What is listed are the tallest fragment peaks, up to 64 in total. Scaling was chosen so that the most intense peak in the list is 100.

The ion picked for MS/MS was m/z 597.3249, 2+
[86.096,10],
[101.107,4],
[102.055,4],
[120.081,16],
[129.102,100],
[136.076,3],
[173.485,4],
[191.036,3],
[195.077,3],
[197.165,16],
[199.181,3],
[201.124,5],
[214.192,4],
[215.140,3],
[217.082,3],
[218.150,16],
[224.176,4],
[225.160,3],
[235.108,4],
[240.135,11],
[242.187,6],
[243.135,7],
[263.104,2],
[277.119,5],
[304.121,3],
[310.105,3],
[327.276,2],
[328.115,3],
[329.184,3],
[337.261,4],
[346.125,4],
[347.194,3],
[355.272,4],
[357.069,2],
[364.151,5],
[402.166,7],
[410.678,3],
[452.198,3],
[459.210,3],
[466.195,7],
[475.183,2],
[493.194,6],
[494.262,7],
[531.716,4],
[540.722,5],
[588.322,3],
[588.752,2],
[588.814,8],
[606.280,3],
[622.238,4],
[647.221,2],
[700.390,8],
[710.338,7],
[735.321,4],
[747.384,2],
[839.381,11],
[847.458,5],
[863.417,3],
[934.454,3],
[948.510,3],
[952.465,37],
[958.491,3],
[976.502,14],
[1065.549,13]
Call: KIIETDFEKA
Confidence: 99%
Error: +1.1 ppm; Explained intensity: 56%; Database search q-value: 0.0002; Source protein: Zinc transporter ZIP3 (SLC39A3, Q9BRY0); Residues: 28-37; Species: Homo sapiens; Neutral mass: 1192.635 Da; Order not shown by the fragments: T5-D6, K9-A10
Explained peaks:
ion	m/z
imm L/I	86.096
a1	101.107
imm E	102.055
imm F	120.081
y2-NH3	201.124
a2	214.192
int. IE-CO	215.140
int. TD	217.082
y2	218.150
b2-H2O	224.176
b2-NH3	225.160
int. DF-CO	235.108
b2	242.187
int. IE	243.135
int. DF	263.104
int. FE	277.119
a3	327.276
int. ETD-H2O	328.115
y3-H2O	329.184
b3-H2O	337.261
int. ETD	346.125
y3	347.194
b3	355.272
int. TDF	364.151
int. IETD	459.210
int. ETDF	493.194
y4	494.262
p-H2O++	588.322
p-NH3++	588.814
b6	700.390
y6	710.338
y7	839.381
b7	847.458
y8-H2O	934.454
a8	948.510
y8	952.465
b8-H2O	958.491
b8	976.502
y9	1065.549

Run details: Organism of origin: Homo sapiens. Sample details: run type: fraction series; strain: SK-N-MC expressing HLA-A*02:01; material: cells; health: Ewing sarcoma; treatment: interferon gamma; dose: 100 IU/mL; time: 24 h; extract: HLA class I peptides (bb7.2 immunoprecipitation); fraction: 6. Sample preparation did not include digestion with a protease. Run on Orbitrap Fusion, fragmented with HCD.